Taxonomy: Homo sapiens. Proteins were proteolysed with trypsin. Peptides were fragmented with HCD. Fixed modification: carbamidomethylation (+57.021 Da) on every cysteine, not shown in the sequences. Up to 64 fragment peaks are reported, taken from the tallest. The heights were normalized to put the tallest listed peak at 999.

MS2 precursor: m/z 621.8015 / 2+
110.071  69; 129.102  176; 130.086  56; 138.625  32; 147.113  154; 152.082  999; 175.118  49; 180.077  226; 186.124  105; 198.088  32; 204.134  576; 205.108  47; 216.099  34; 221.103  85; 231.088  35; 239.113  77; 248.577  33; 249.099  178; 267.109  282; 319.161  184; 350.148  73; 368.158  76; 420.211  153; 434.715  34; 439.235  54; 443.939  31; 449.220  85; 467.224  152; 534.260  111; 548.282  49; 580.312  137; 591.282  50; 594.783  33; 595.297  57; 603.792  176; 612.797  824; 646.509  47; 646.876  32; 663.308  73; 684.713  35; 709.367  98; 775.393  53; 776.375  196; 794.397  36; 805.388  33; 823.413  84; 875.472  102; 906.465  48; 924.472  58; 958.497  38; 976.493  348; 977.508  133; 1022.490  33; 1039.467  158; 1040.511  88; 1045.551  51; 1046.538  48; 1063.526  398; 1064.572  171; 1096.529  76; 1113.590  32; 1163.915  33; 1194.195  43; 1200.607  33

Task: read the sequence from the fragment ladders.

The uncharged mass of the precursor at m/z 621.8015 (2+) is 1241.588 Da.

Take water plus a proton (19.018) as the start and read the y series from the C-terminus:
y1 147.113: +128.095 = K
y2 204.134: +57.021 = G
y3 319.161: +115.027 = D
y4 420.211: +101.050 = T
y5 534.260: +114.049 = N
y7 776.375: +242.115 = possibly E + L/I, or N + Q (order not shown)
y9 976.493: +200.118 = possibly L/I + S, or T + V (order not shown)
y10 1063.526: +87.033 = S
The last y ion falls 179.07 short of MH+, which corresponds to H with the terminal +42.01

Starting from a proton (1.007), the b series reads from the N-terminus:
b1 180.077: +179.070 = H with the terminal +42.01
b2 267.109: +87.032 = S
b3 368.158: +101.049 = T
b4 467.224: +99.066 = V
b5 580.312: +113.088 = L/I
b ion 1039.467: +459.155 = a gap, not read here
(MH+ - H2O) less the final b ion: 185.12 = possibly G + K (order not shown)

Between the cleavages of b 580.312 and y 534.260, by the precursor mass: 129.03 = E

The matched peptide reads (+42.01)-HSTVLENTDGK and has a calculated mass of 1241.589 Da. The steps do not tell L from I, so the letters chosen there are not shown by the ladders.

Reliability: 99%
Matched peaks: 110.071 is immonium H; 129.102 is y1-H2O; 130.086 is y1-NH3; 147.113 is y1; 152.082 is a1; 180.077 is b1; 186.124 is y2-H2O; 198.088 is int. NT-H2O; 204.134 is y2; 216.099 is int. NT; 239.113 is a2; 249.099 is b2-H2O; 267.109 is b2; 319.161 is y3; 350.148 is b3-H2O; 368.158 is b3; 420.211 is y4; 449.220 is b4-H2O; 467.224 is b4; 534.260 is y5; 580.312 is b5; 612.797 is precursor-H2O²⁺; 776.375 is y7; 805.388 is b7-H2O; 958.497 is y9-H2O; 976.493 is y9; 1039.467 is b9; 1063.526 is y10